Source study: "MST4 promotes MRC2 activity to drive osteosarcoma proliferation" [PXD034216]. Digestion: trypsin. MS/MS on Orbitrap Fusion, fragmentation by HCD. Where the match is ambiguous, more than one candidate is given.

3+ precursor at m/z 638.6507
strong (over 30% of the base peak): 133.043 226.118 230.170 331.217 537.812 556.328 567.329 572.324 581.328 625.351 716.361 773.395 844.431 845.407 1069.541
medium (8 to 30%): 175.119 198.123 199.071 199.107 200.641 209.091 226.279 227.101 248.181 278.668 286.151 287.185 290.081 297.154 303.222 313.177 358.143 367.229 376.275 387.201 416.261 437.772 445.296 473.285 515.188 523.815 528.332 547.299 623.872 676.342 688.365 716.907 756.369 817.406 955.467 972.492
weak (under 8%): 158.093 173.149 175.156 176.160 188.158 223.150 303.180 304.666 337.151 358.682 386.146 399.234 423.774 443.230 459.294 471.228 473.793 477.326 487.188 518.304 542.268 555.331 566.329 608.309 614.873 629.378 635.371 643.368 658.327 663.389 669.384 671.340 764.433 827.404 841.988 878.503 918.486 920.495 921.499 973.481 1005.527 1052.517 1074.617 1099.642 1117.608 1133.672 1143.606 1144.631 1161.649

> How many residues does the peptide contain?
Its length is 14 residues.

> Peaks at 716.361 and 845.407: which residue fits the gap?
Observed 129.046, residue mass 129.043, matched to glutamate (E).

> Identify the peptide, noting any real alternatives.
(+229.16)-TPQC(+57.02)EPQAPEMLQR (99%)

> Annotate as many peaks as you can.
{"immonium C(cam)": 133.043, "y1-NH3": 158.093, "y1": 175.119, "cleaved tag": 230.170, "y2-NH3": 286.151, "internal PQA": 297.154, "y2": 303.180, "a1": 303.222, "b1": 331.217, "internal PEM": 358.143, "internal PQC(+57.02)": 386.146, "y6²⁺": 387.201, "y3-NH3": 399.234, "y3": 416.261, "internal PEML": 471.228, "internal PQC(+57.02)E": 515.188, "a3": 528.332, "y4": 547.299, "b3": 556.328, "y5-H2O": 658.327, "y5": 676.342, "a4": 688.365, "b4": 716.361, "y6-NH3": 756.369, "y6": 773.395, "a5": 817.406, "y7": 844.431, "b5": 845.407, "y8-NH3": 955.467, "y8": 972.492, "y9": 1069.541}

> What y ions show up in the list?
y1, y2, y3, y4, y5, y6, y7, y8 and y9.

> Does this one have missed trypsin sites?
No.